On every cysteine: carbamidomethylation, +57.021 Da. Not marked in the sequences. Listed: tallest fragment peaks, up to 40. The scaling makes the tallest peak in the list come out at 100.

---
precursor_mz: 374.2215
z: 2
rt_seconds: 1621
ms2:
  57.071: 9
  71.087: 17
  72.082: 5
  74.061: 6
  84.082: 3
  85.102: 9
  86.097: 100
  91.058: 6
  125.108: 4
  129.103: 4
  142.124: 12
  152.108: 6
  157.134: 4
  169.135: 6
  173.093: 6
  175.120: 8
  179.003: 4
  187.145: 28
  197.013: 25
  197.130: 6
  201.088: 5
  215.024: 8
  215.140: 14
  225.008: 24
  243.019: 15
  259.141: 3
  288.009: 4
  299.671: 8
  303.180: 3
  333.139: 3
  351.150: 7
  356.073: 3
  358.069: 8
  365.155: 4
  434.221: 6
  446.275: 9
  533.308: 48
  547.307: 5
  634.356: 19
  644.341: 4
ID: LTSGLTR
Certainty: almost certain, 99%
Modified residues: none; Elemental formula: C31H58N10O11; Matched intensity: 52%; Backbone bonds with an ion: 4 of 6; Order not fixed by the main ion series: G4-T6
Ions assigned:
175.12,y1
446.28,y4
533.31,y5
634.36,y6
215.14,b2
259.14,y2-17
197.13,b2-18
187.15,a2
74.06,imm(T)
86.10,imm(L/I)

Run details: enzyme=trypsin. MS/MS acquired on Q Exactive.